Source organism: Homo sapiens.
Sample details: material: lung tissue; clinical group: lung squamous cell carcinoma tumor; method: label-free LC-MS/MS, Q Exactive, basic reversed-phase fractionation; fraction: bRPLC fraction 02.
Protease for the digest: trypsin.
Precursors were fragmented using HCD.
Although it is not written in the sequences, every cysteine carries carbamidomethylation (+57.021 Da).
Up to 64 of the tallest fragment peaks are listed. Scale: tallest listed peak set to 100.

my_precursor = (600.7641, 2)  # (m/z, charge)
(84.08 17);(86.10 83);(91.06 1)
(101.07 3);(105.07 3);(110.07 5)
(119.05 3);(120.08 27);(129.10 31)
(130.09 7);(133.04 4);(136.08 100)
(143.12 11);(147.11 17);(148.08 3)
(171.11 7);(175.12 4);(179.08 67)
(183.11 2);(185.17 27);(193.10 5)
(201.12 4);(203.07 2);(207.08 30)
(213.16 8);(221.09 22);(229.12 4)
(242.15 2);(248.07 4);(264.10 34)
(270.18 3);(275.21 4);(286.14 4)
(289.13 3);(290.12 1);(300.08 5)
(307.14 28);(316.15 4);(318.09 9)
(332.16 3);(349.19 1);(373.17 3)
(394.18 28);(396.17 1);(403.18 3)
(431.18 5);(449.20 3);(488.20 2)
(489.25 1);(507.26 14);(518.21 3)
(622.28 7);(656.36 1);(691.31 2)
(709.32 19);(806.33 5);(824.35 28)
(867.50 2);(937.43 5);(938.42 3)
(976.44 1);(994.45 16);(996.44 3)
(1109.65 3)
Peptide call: (carb)-YGLDSDLSCK (99%)
Molecular formula: C49H77N13O20S | Mass error: +0.7 ppm | Matched intensity: 81% | Cleavages seen: 9 of 9 | Taxon: Homo sapiens | Measured neutral mass: 1199.514 Da
Ions assigned: 136.08 is imm Y; 86.10 is imm L/I; 179.08 is a(1); 264.10 is b(2); 129.10 is y(1)-H2O; 207.08 is b(1); 824.35 is y(7); 394.18 is y(3); 307.14 is y(2); 709.32 is y(6); 147.11 is y(1); 84.08 is imm K-NH3; 994.45 is y(9); 507.26 is y(4); 143.12 is internal GL-CO; 318.09 is internal DSD; 130.09 is y(1)-NH3; 171.11 is internal GL; 622.28 is y(5); 937.43 is y(8); 300.08 is internal DSD-H2O; 431.18 is internal LDSD; 229.12 is internal LD; 248.07 is internal SC; 201.12 is internal LS; 133.04 is imm C(cam); 286.14 is internal GLD; 316.15 is internal LDS; 403.18 is internal SDLS; 289.13 is y(2)-H2O; 373.17 is internal GLDS; 203.07 is internal DS; 183.11 is internal LS-H2O; 691.31 is y(6)-H2O; 489.25 is y(4)-H2O; 349.19 is a(3); 290.12 is y(2)-NH3; 976.44 is y(9)-H2O